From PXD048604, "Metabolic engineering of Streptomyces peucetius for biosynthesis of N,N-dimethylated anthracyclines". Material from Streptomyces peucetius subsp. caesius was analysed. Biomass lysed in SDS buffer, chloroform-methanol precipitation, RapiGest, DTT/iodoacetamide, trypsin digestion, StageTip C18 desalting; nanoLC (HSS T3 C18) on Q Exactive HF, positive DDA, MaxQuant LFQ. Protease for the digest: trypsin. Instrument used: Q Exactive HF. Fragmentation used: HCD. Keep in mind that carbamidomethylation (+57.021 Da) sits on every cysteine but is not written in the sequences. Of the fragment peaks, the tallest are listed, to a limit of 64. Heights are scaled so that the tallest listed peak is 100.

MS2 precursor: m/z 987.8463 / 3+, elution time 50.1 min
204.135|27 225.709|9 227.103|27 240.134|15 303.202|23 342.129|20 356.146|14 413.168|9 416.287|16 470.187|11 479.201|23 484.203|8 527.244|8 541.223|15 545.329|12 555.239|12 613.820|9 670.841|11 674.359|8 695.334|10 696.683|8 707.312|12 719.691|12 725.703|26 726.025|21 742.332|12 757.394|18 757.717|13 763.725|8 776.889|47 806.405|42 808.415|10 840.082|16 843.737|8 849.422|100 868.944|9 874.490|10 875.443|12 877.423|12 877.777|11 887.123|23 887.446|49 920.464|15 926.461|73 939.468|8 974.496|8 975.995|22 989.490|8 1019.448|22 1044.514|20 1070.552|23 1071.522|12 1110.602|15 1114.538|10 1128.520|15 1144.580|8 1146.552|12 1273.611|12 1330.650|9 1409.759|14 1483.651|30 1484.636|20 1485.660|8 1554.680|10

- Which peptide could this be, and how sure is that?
  RAGHTVIGYDRNPDLADVHSLEELVGK (confident)

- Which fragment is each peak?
  204.135 (y2), 303.202 (y3), 416.287 (y4), 545.329 (y5), 674.359 (y6), 874.490 (y8), 1110.602 (y10), 1409.759 (y13), 1070.552 (b10), 613.820 (b11++), 670.841 (b12++), 776.889 (b14++), 868.944 (b16++), 926.461 (b17++), 975.995 (b18++), 1044.514 (b19++), 1144.580 (b21++), 1273.611 (b23++), 1330.650 (y24-NH3++)

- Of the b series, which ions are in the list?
  b10, b11, b12, b14, b16, b17, b18, b19, b21 and b23.

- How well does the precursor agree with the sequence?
  The m/z should be 987.8441 in theory, so the error is +2.2 ppm.

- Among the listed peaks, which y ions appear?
  y2, y3, y4, y5, y6, y8, y10 and y13.

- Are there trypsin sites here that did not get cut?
  Missed after R1 and R11; count 2.